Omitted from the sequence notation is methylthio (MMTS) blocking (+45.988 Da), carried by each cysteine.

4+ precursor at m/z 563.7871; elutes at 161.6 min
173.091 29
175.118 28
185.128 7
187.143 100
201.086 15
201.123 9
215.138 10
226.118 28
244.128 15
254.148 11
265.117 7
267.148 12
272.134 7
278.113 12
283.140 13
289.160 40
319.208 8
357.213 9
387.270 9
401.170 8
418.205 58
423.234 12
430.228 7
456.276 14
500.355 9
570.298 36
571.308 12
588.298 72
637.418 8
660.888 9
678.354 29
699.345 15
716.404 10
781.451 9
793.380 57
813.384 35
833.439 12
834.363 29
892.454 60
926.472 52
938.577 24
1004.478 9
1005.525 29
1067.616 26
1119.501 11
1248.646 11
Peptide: KSVDSAMDAVDKIVDIFENR 0.99
Mods: none
Error: +1.7 ppm
Source protein: Elongation factor 1-gamma 1 (CAM1, P29547)
Taxon: Saccharomyces cerevisiae
Order not shown by the fragments: K1-D4, S5-A6, M7-D8, A9-V10
Ion assignments:
y1 175.118
int DK 244.128
y2-NH3 272.134
y4(2+) 283.140
y2 289.160
int DKI 357.213
y3-NH3 401.170
y3 418.205
b4 430.228
b6-H2O 570.298
b6 588.298
y5 678.354
y6 793.380
b8 834.363
y7 892.454
b10 1004.478
y8 1005.525
b11 1119.501
y10 1248.646

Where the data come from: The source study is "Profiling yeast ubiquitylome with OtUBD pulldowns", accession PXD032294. Sample organism: Saccharomyces cerevisiae. Recorded for this sample: material: whole cell lysate, affinity pulldown eluate; medium: YPD; time: mid-exponential phase. Proteins were proteolysed with trypsin. Mass spectrometer used: Q Exactive.